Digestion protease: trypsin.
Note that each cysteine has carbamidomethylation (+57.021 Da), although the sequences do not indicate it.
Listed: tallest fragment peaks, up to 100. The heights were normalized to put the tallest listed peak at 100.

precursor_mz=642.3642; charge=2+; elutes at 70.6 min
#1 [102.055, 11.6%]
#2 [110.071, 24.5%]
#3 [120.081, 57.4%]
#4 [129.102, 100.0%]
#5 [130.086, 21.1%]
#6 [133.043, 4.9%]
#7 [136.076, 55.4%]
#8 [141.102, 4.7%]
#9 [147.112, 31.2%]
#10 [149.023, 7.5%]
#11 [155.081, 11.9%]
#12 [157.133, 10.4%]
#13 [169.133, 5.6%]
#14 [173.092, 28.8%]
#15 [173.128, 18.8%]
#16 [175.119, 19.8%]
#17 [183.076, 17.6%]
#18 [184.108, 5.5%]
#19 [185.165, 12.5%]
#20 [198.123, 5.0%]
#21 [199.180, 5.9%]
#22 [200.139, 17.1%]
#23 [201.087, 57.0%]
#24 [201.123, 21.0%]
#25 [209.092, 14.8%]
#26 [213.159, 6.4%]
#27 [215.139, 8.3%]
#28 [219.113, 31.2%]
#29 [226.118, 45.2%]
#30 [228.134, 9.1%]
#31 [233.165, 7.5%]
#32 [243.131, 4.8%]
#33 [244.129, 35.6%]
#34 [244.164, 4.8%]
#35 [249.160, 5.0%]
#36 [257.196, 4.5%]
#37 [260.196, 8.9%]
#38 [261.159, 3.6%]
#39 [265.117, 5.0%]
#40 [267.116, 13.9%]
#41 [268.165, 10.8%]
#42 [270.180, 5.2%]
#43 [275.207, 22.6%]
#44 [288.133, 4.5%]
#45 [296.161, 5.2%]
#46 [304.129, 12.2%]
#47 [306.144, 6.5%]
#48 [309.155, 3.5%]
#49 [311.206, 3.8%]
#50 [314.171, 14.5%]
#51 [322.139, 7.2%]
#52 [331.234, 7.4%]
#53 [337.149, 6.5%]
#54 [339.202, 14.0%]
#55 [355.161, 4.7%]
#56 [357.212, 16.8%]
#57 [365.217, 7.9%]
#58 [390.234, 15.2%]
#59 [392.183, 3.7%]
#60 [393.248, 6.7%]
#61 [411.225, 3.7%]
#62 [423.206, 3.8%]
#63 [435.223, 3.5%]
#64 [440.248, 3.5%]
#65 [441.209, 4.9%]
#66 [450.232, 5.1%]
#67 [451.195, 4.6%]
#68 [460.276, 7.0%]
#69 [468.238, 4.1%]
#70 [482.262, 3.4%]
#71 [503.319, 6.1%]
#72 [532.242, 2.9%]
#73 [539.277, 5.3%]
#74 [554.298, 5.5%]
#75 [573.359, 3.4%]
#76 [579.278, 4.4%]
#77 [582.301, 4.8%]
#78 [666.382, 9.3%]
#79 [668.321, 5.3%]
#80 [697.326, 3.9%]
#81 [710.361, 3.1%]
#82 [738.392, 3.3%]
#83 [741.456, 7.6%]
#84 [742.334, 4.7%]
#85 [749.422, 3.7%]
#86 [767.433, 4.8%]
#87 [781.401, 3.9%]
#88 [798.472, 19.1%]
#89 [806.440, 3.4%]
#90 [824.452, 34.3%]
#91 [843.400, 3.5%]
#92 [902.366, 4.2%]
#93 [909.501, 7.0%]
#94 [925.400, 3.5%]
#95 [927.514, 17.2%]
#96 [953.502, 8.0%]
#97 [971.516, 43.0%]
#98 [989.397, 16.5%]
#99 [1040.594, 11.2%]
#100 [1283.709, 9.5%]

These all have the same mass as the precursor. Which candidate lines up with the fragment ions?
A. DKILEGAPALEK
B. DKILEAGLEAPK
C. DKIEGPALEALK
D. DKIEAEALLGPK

C. Compare the matched b and y ions: 7 for A, 6 for B, 12 for C and 7 for D.

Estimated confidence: secure, 99%
Peak identities:
| m/z | ion |
|---|---|
| 129.102 | y1-H2O |
| 226.118 | b2-H2O |
| 244.129 | b2 |
| 824.452 | b8 |
| 147.112 | y1 |
| 130.086 | y1-NH3 |
| 798.472 | y8 |
| 927.514 | y9 |
| 357.212 | b3 |
| 339.202 | b3-H2O |
| 102.055 | E immonium |
| 1040.594 | y10 |
| 260.196 | y2 |
| 741.456 | y7 |
| 331.234 | y3 |
| 460.276 | y4 |
| 909.501 | y9-H2O |
| 355.161 | internal EGPA |
| 411.225 | internal PALE |
| 482.262 | internal PALEA |
| 806.440 | b8-H2O |
| 573.359 | y5 |
Probable second peptide in the scan: EAIFGTYIDKK, charge 2, m/z 642.84; its peaks: b2 201.087, y2 275.207, b3 314.171, y3 390.234, y4 503.319, y5 666.382, y6 767.433, y8 971.516